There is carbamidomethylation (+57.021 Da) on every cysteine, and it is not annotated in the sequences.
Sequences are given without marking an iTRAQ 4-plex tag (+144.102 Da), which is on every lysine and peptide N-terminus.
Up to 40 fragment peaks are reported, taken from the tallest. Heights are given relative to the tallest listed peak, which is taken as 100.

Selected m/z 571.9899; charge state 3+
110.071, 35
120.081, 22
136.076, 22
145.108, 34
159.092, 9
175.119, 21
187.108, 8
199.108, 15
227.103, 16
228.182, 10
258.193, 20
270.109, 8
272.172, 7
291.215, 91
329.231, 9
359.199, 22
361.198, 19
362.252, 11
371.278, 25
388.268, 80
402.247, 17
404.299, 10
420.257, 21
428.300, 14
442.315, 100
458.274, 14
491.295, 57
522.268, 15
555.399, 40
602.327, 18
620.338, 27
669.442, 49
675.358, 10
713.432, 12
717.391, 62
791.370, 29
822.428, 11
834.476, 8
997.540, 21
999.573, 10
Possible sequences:
- IIAINVNDPEAEK, almost certain, 99%
Modified residues: only the fixed ones; Formula: C70[13C]6H128N18[15N]2O24; Theoretical neutral mass: 1712.9552 Da; Explained intensity: 60%; Backbone bonds with an ion: 10 of 12; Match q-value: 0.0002; From protein: Inorganic pyrophosphatase 2, mitochondrial (Ppa2, Q91VM9); Residues: 199-211; Taxon: Mus musculus; Observed mass: 1712.948 Da; Order taken from the database: V6-D8
Explained peaks:
m/z 145.108: cleaved tag
m/z 199.108: int(PE-CO)
m/z 227.103: int(PE)
m/z 258.193: b1
m/z 291.215: y1
m/z 359.199: y5 2+
m/z 371.278: b2
m/z 402.247: y2-H2O
m/z 420.257: y2
m/z 442.315: b3
m/z 491.295: y3
m/z 555.399: b4
m/z 602.327: y4-H2O
m/z 620.338: y4
m/z 669.442: b5
m/z 717.391: y5

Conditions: Organism of origin: Mus musculus. The sample: material: sperm; itraq mix: Cmtm4 knockout and wild type. Digestion of the proteins employed trypsin. Data acquired on Q Exactive.